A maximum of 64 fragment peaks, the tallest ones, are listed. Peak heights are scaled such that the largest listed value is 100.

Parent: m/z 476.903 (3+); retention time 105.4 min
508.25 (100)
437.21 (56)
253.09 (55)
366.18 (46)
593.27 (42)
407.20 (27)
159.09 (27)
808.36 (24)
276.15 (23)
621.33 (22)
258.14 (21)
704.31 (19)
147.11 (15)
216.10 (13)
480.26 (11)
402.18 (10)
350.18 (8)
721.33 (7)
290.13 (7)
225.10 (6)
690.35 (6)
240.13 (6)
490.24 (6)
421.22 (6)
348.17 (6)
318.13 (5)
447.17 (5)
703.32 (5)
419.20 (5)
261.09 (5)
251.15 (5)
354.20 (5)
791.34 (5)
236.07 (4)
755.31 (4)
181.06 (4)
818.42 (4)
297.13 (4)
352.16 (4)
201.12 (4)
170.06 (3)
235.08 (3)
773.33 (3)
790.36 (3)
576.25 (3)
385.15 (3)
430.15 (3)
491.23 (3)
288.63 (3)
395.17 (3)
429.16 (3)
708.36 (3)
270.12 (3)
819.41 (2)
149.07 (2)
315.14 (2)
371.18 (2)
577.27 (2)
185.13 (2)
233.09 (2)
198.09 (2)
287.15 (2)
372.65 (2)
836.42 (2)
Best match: DHLAALSQWMEK (confidence 0.99)
Modified residues: none; Formula: C63H97N17O19S; Intensity explained: 89%; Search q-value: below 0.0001; Stretches of unproven order: D1-H2
Peak annotations:
mz,ion
147.11,y1
276.15,y2
407.20,y3
593.27,y4
721.33,y5
808.36,y6
253.09,b2
366.18,b3
437.21,b4
508.25,b5
621.33,b6
708.36,b7
836.42,b8
258.14,y2-H2O
576.25,y4-NH3
288.63,y4-NH3++
703.32,y5-H2O
704.31,y5-NH3
352.16,y5-H2O++
790.36,y6-H2O
791.34,y6-NH3
235.08,b2-H2O
348.17,b3-H2O
419.20,b4-H2O
490.24,b5-H2O
690.35,b7-H2O
225.10,a2
480.26,a5
185.13,internal LA
198.09,internal SQ-H2O
201.12,internal LS
216.10,internal SQ
233.09,internal ME-CO
251.15,internal HL
261.09,internal ME
287.15,internal QW-CO
290.13,internal WM-CO
315.14,internal QW
318.13,internal WM
402.18,internal SQW
429.16,internal WME-H2O
447.17,internal WME
159.09,W immonium

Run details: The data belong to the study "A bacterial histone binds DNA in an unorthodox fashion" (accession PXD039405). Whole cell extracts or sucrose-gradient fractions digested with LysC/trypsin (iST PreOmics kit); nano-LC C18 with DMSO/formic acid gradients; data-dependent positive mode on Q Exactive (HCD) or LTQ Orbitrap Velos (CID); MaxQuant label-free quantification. The sample: organism: Bdellovibrio bacteriovorus; material: cells; extract: whole cell extract; method: Q Exactive, HCD, 120 min gradient. Proteolytic enzyme: trypsin. These are HCD spectra.